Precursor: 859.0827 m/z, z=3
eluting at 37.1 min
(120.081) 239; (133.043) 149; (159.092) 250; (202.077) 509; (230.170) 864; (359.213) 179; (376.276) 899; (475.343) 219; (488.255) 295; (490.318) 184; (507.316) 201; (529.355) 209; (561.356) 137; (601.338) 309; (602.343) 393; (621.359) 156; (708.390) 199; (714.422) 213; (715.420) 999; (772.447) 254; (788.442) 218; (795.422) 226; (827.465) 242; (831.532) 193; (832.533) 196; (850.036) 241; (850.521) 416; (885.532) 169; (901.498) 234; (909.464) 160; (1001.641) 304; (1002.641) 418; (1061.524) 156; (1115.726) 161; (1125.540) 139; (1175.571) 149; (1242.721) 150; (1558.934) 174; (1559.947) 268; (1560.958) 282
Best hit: (tmt)-SVIGEWC(cam)NFGADTNSSNMK(tmt) - 99%
Precursor error: +0.5 ppm
Observed mass: 2574.226 Da
Peptide ends: one end was not made by the enzyme
What each peak is: 120.08 [imm F] | 133.04 [imm C(cam)] | 159.09 [imm W] | 230.17 [intact tag] | 376.28 [y1+] | 507.32 [y2+] | 529.36 [b3+] | 621.36 [y3+] | 708.39 [y4+] | 715.42 [b5+] | 795.42 [y5+] | 901.50 [b6+] | 909.46 [y6+] | 1061.52 [b7+] | 1125.54 [y8+] | 1175.57 [b8+]

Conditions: The sample analysed here came from Chryseobacterium sp. P567. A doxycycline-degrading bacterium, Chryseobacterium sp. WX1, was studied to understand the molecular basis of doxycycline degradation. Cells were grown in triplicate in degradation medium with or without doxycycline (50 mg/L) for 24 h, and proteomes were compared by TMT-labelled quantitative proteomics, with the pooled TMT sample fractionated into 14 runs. Experimental condition: strain: WX1; material: cells; time: 24 h; medium: doxycycline degradation medium. enzyme=trypsin. Note that the data were acquired on Orbitrap Exploris 480 with HCD fragmentation.